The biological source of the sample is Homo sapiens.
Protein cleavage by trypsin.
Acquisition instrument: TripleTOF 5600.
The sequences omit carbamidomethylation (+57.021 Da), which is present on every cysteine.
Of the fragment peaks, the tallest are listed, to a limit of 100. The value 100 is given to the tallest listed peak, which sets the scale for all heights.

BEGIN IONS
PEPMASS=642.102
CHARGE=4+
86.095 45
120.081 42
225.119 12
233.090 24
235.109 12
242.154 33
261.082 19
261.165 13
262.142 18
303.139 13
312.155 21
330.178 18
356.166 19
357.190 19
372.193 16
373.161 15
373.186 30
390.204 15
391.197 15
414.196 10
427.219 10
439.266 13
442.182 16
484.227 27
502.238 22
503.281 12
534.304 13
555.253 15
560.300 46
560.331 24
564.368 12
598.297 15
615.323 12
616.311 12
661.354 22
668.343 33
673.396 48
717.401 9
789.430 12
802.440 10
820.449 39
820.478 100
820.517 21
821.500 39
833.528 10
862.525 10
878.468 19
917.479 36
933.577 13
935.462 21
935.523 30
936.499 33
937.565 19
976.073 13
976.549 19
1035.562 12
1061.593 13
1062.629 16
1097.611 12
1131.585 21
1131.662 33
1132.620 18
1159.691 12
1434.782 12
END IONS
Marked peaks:
* 262.142 = y2 +DK
* 390.204 = y3 +Q
* 503.281 = y4 +L
* 560.300 = y5 +G
* 673.396 = y6 +L
* 820.449 = y7 +F
* 1131.585 = y10 +PVD
* 502.238 = b4
* 615.323 = b5 +L
* 1434.782 = b13
* 372.193 = y3-H2O
* 802.440 = y7-H2O
* 917.479 = y8-H2O
* 356.166 = b3-H2O
* 484.227 = b4-H2O
* 598.297 = b5-NH3
* 312.155 = int(DPV)
* 86.095 = imm L/I
* 120.081 = imm F
Peptide call: EMIQLPGARPILDPVDFLGLQDK
Assignment confidence: very likely
Modified residues: none
Elemental formula: C116H189N29O34S
Calculated mass: 2564.3672 Da
Explained intensity: 35%